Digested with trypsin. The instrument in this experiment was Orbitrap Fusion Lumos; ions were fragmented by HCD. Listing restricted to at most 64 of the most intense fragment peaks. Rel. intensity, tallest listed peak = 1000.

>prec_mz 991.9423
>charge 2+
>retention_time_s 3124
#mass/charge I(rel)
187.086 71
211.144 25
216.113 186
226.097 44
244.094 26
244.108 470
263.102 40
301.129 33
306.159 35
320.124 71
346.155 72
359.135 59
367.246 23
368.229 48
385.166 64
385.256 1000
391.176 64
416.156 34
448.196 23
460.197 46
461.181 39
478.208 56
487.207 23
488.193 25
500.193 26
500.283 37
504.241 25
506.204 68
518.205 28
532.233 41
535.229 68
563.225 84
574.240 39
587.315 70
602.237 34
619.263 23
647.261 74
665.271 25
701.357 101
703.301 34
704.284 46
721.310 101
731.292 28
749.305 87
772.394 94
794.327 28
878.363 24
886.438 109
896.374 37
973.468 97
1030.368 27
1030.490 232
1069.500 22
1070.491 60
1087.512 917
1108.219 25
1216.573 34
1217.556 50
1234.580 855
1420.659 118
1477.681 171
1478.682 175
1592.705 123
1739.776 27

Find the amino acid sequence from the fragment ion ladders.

The precursor has m/z 991.9423 and charge 2+, which gives a neutral mass of 1981.870 Da.

Beginning at water plus a proton (19.018), read the y ions from the C-terminus:
y ion 385.256: +366.238 = a stretch that the mass alone does not identify
y ion 500.283: +115.027 = D
y ion 587.315: +87.032 = S
y ion 701.357: +114.042 = N
y ion 772.394: +71.037 = A
y ion 886.438: +114.044 = N
y ion 973.468: +87.030 = S
y ion 1030.490: +57.022 = G
y ion 1087.512: +57.022 = G
y ion 1234.580: +147.068 = F
y ion 1420.659: +186.079 = W
y ion 1477.681: +57.022 = G
y ion 1592.705: +115.024 = D
y ion 1739.776: +147.071 = F
Gap from the last y ion to MH+: 243.10 = perhaps D + Q, or E + N, or G + W (order unknown)

With a proton (1.007) as the starting point, the b ladder from the N-terminus reads:
b2 244.108: +243.101 = perhaps D + Q, or E + N, or G + W (order unknown)
b3 391.176: +147.068 = F
b4 506.204: +115.028 = D
b5 563.225: +57.021 = G
b6 749.305: +186.080 = W
b7 896.374: +147.069 = F

Together the steps give [243.101 Da]FDGWFGGSNANSD[366.238 Da], with each open stretch written as its mass.

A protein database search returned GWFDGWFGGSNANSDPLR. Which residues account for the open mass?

- GW: calculated 243.101, observed 243.101
- PLR: calculated 366.238, observed 366.238
Calculated mass 1981.871 Da; observed 1981.870 Da.

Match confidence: 99%
Assigned peaks: 385.256 y3 | 500.283 y4 | 587.315 y5 | 701.357 y6 | 772.394 y7 | 886.438 y8 | 973.468 y9 | 1030.490 y10 | 1087.512 y11 | 1234.580 y12 | 1420.659 y13 | 1477.681 y14 | 1592.705 y15 | 1739.776 y16 | 244.108 b2 | 391.176 b3 | 506.204 b4 | 563.225 b5 | 749.305 b6 | 896.374 b7 | 367.246 y3-H2O | 368.229 y3-NH3 | 1069.500 y11-H2O | 1070.491 y11-NH3 | 1216.573 y12-H2O | 1217.556 y12-NH3 | 226.097 b2-H2O | 488.193 b4-H2O | 731.292 b6-H2O | 878.363 b7-H2O | 216.113 a2 | 478.208 a4 | 535.229 a5 | 721.310 a6 | 211.144 int PL | 263.102 int FD | 320.124 int FDG | 359.135 int DGW | 448.196 int GWFG | 1478.682 y14 iso1